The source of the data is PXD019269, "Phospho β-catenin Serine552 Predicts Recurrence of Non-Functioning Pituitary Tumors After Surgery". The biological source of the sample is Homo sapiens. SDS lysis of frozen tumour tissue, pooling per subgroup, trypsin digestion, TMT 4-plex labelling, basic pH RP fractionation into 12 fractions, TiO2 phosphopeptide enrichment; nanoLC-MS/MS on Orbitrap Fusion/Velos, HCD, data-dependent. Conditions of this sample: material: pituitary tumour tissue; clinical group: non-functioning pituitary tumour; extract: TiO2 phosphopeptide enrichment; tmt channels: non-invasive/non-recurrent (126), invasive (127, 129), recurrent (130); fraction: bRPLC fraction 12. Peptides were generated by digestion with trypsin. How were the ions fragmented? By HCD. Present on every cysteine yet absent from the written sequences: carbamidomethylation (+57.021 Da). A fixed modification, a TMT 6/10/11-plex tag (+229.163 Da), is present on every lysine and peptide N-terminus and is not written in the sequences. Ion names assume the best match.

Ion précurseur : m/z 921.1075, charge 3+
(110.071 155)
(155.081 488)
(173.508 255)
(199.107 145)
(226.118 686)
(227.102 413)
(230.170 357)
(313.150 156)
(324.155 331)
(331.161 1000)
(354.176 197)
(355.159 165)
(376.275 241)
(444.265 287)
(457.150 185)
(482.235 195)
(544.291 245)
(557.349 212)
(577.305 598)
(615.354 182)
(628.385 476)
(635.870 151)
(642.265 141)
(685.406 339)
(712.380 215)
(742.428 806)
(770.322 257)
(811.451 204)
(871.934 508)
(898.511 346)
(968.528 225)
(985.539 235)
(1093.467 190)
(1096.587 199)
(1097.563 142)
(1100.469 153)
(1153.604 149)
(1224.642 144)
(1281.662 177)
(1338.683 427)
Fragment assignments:
m/z 226.118: internal PGA
m/z 230.170: tag ion
m/z 313.150: y(4)-H2O+
m/z 324.155: internal PPE
m/z 331.161: y(4)+
m/z 354.176: internal PQQ
m/z 355.159: internal PEQ
m/z 444.265: b(2)+
m/z 482.235: internal PQQQ
m/z 557.349: b(3)+
m/z 628.385: b(4)+
m/z 642.265: internal PQQQC
m/z 685.406: b(5)+
m/z 742.428: b(6)+
m/z 770.322: internal PQQQCQ
m/z 968.528: b(8)+
m/z 1096.587: b(9)+
m/z 1100.469: y(10)+
m/z 1153.604: b(10)+
m/z 1224.642: b(11)+
m/z 1281.662: b(12)+
m/z 1338.683: b(13)+
Assignment: VDLAGGPEQGAGGPPEPQQQCQPGAS
Reliability: almost certain, 99%
Not ruled out: none close
Formula: C112[13C]4H182N33[15N]O42S; Precursor mass error: +1.1 ppm; Explained intensity: 59%; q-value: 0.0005; Protein: G-protein-signaling modulator 1 (GPSM1, Q86YR5); Order taken from the database: V1-D2, P7-E8, P14-E16, P17-Q22, P23-S26